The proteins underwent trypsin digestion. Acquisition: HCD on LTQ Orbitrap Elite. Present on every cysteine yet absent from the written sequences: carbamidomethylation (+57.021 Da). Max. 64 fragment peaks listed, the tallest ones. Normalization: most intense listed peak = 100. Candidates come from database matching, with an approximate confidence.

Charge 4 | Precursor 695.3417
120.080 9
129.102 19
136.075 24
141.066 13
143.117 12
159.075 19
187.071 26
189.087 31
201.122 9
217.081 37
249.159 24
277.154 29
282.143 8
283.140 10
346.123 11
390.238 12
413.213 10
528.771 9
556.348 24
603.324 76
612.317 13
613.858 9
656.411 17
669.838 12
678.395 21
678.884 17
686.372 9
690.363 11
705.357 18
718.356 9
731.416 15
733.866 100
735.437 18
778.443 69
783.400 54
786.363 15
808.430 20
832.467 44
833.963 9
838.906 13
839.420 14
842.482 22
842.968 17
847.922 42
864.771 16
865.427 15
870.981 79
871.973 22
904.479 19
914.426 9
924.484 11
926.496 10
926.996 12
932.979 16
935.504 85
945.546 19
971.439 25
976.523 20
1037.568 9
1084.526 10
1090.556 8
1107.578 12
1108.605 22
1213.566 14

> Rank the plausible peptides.
GEEDNKIQGLEVGADDYITKPFSPR (secure)

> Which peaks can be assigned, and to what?
120.080 -> F immonium, 136.075 -> Y immonium, 159.075 -> a(2), 187.071 -> b(2), 249.159 -> int. YI-CO, 277.154 -> int. YI, 603.324 -> y(5), 612.317 -> y(10)++, 669.838 -> y(11)++, 705.357 -> y(12)++, 731.416 -> y(6), 733.866 -> y(13)++, 783.400 -> y(14)++, 786.363 -> b(7), 832.467 -> y(7), 838.906 -> y(15)-H2O++, 839.420 -> y(15)-NH3++, 847.922 -> y(15)++, 864.771 -> y(23)+++, 914.426 -> b(8), 932.979 -> y(17)++, 945.546 -> y(8), 971.439 -> b(9), 1084.526 -> b(10), 1108.605 -> y(9), 1213.566 -> b(11)

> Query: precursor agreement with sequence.
Error -4.7 ppm vs. calculated m/z 695.3450.

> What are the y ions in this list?
y5, y6, y7, y8, y9, y10, y11, y12, y13, y14, y15, y17 and y23.

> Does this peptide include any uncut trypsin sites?
1 skipped, after K6.